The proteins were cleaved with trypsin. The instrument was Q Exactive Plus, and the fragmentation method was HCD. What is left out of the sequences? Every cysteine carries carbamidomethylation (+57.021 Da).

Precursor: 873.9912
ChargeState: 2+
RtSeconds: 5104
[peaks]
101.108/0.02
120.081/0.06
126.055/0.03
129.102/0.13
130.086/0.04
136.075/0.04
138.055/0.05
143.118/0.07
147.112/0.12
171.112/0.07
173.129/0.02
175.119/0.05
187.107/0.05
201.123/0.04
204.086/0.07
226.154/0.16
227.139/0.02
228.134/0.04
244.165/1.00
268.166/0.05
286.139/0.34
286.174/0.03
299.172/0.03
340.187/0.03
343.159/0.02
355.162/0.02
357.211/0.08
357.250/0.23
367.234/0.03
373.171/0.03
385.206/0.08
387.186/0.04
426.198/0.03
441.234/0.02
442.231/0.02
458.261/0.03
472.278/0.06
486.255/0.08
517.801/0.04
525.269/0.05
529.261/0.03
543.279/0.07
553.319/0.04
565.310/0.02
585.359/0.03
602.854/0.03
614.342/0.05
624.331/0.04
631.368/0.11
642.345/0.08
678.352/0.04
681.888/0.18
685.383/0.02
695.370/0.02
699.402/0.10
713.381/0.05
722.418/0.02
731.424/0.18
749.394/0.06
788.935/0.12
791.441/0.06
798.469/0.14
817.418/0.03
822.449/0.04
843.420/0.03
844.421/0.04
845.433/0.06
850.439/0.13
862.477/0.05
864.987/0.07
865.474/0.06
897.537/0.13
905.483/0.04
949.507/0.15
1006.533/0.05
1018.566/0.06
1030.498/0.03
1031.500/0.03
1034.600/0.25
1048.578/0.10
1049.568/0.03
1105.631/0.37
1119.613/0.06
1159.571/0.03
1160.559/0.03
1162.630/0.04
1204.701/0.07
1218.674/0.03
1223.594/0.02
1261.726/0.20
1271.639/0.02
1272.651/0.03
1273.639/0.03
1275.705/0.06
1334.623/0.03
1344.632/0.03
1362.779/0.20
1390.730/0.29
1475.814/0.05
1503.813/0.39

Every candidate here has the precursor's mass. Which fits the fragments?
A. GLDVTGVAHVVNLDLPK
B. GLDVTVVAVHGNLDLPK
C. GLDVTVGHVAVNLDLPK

(A)
In terms of matched b and y ions, the counts are 34 for A, 21 for B and 26 for C.

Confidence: 99%
Fragment annotation: 244.17 is y2 | 1503.81 is b15 | 1105.63 is y10 | 286.14 is b3 | 1390.73 is b14 | 1034.60 is y9 | 357.25 is y3 | 1261.73 is y12 | 1362.78 is y13 | 681.89 is y13++ | 731.42 is y14++ | 226.15 is y2-H2O | 949.51 is b10 | 798.47 is y7 | 850.44 is b9 | 897.54 is y8 | 129.10 is y1-H2O | 788.94 is y15++ | 147.11 is y1 | 631.37 is y12++ | 1048.58 is b11 | 699.40 is y6 | 357.21 is a4 | 385.21 is b4 | 642.35 is b7 | 486.26 is b5 | 171.11 is b2 | 543.28 is b6 | 864.99 is p-H2O++ | 1204.70 is y11 | 143.12 is a2 | 865.47 is p-NH3++ | 1275.71 is b13 | 472.28 is y4 | 525.27 is b6-H2O | 713.38 is b8 | 1475.81 is a15 | 517.80 is y9++ | 624.33 is b7-H2O | 822.45 is a9 | 1162.63 is b12 | 130.09 is y1-NH3 | 228.13 is int. NL | 201.12 is int. VT | 553.32 is y10++ | 458.26 is a5 | 602.85 is y11++ | 585.36 is y5 | 373.17 is int. DVTG | 722.42 is y14-H2O++ | 442.23 is int. VNLD | 227.14 is y2-NH3 | 173.13 is int. VT-CO | 343.16 is int. NLD | 101.11 is Imm-K | 685.38 is a8 | 695.37 is b8-H2O